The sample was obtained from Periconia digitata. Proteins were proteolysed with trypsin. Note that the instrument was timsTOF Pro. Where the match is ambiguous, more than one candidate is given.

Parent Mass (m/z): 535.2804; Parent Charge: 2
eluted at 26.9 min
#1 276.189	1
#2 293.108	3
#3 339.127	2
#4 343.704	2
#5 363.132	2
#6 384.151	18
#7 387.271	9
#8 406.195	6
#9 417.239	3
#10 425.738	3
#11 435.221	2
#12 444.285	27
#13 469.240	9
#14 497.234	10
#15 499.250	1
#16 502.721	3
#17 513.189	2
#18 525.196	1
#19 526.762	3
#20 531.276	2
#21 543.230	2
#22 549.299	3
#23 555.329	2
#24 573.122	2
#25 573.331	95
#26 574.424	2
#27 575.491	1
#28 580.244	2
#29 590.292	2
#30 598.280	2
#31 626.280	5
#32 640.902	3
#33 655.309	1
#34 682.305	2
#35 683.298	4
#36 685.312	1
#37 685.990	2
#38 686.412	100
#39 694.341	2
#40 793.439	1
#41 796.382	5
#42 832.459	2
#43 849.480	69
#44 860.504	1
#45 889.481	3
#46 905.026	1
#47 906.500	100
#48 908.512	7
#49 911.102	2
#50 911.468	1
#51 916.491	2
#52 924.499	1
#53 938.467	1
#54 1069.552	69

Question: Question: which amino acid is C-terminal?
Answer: Arginine, i.e. R.

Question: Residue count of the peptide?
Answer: Length: 9 residues.

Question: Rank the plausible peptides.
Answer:
1. YGYIEGIVR: 99%

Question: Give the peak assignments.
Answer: 387.271 = y3, 444.285 = y4, 573.331 = y5, 686.412 = y6, 343.704 = y6(2+), 849.480 = y7, 906.500 = y8, 384.151 = b3, 497.234 = b4, 626.280 = b5, 683.298 = b6, 796.382 = b7, 555.329 = y5-H2O, 832.459 = y7-NH3, 889.481 = y8-NH3, 469.240 = a4, 598.280 = a5, 526.762 = p-NH3(2+), 1069.552 = p, 406.195 = int(YIE)

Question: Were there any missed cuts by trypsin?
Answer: It has none.

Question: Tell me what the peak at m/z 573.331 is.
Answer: m/z 573.331 is y5: the last 5 residues (EGIVR), charge 1+.

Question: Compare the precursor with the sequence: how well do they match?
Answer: Computed m/z 535.2875, giving -13.2 ppm error.